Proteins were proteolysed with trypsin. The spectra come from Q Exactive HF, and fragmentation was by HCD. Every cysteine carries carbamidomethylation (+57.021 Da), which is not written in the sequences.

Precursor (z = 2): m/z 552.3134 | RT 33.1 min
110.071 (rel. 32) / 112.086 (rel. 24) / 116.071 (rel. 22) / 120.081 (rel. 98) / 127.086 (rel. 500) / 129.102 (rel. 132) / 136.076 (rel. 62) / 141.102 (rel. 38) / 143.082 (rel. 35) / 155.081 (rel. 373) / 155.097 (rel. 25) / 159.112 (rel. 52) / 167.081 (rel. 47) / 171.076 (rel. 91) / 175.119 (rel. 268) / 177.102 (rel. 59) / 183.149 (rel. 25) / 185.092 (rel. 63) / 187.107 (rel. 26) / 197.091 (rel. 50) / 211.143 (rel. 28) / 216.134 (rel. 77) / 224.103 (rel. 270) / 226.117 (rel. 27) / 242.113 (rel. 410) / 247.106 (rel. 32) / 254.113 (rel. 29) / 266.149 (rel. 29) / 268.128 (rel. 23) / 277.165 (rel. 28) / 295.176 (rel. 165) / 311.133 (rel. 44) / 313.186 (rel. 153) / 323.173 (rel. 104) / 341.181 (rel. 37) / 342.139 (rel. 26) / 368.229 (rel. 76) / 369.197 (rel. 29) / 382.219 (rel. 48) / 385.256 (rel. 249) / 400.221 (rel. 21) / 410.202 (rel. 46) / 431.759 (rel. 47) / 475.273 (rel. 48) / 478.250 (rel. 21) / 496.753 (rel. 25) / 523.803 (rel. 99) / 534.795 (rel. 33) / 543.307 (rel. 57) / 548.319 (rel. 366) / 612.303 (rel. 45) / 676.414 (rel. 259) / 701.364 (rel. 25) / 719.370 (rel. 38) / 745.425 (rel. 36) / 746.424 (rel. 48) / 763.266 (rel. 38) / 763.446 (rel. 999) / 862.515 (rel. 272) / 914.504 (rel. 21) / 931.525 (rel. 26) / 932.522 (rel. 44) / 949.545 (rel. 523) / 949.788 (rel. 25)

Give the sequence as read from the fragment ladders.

A neutral mass of 1102.612 Da follows from the precursor at m/z 552.3134 with charge 2+.

Stepping through the y ions from the C-terminus, beginning from water plus a proton (19.018):
y1 175.119: +156.101 = R
y3 385.256: +210.137 = a gap that may be L/I + P (this step gives no order)
y4 548.319: +163.063 = Y
y5 676.414: +128.095 = K
y6 763.446: +87.032 = S
y7 862.515: +99.069 = V
y8 949.545: +87.030 = S
What remains between the final y ion and the whole peptide (MH+)? 154.07 = a gap that may be G + P (this step gives no order)

From the N-terminus, the b series, with one proton (1.007) as its origin:
b2 155.081: +154.074 = a gap that may be G + P (this step gives no order)
b3 242.113: +87.032 = S
b4 341.181: +99.068 = V
b 719.370: +378.189 = an unassigned stretch
What is left from the last b ion to MH+ less water: 366.24 = an unassigned stretch

Combined: <154.074>SVSKY<210.137>R. These steps give only the mass of each gap.

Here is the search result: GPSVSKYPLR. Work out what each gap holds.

GP accounts for the 154.074 gap (calc. 154.074).
PL accounts for the 210.137 gap (calc. 210.137).
The whole peptide comes to 1102.613 Da, against 1102.612 measured.

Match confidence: 99%
Matched peaks: 175.119: y1+, 385.256: y3+, 548.319: y4+, 676.414: y5+, 763.446: y6+, 862.515: y7+, 431.759: y7++, 949.545: y8+, 475.273: y8++, 523.803: y9++, 155.081: b2+, 242.113: b3+, 341.181: b4+, 719.370: b7+, 368.229: y3-NH3+, 746.424: y6-NH3+, 932.522: y8-NH3+, 224.103: b3-H2O+, 323.173: b4-H2O+, 410.202: b5-H2O+, 701.364: b7-H2O+, 127.086: a2+, 313.186: a4+, 543.307: precursor-H2O++, 159.112: int SV-CO, 167.081: int PS-H2O, 183.149: int PL-CO, 185.092: int PS, 187.107: int SV, 211.143: int PL, 216.134: int SK, 112.086: imm(R-NH3), 136.076: imm(Y)